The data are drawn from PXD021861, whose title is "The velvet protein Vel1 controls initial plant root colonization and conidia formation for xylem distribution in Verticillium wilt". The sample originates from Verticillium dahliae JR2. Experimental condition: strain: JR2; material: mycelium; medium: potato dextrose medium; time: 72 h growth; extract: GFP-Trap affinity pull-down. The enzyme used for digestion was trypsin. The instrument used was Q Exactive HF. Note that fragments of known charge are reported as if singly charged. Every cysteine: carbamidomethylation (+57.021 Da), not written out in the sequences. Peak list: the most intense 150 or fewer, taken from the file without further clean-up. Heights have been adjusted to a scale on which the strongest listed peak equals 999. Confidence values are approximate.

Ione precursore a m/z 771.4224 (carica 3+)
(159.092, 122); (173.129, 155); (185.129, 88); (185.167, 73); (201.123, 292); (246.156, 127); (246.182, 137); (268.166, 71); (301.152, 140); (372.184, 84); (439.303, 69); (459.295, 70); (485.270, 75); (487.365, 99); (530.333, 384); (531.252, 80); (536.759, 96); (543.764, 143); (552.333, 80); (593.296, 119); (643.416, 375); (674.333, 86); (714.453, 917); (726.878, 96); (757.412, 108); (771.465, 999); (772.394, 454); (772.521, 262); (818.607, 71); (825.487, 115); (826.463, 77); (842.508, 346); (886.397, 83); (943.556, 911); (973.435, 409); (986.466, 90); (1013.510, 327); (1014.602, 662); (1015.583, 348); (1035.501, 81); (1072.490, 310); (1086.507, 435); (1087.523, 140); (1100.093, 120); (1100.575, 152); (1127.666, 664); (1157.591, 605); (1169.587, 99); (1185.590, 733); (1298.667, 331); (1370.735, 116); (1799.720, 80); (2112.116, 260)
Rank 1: ISGSDIRDQNVLATQAIANVVK
Match confidence: secure, 99%
PTMs: none; Chemical formula: C98H170N30O34; Calculated monoisotopic mass: 2311.2496 Da; Bond coverage: 13 of 21; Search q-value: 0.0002; Organism: Verticillium dahliae; Order not shown by the fragments: G3-N10, V21-K22
Assignments: y3++ 173.129 | int LA 185.129 | b2 201.123 | y2 246.182 | int ATQ 301.152 | y4 459.295 | y5 530.333 | b10++ 543.764 | b11++ 593.296 | y6 643.416 | y7 714.453 | b14-H2O++ 726.878 | y8-NH3 825.487 | y8 842.508 | y9 943.556 | y10 1014.602 | b10 1086.507 | y21++ 1100.093 | y11 1127.666 | a11 1157.591 | b11 1185.590 | b12 1298.667 | y20 2112.116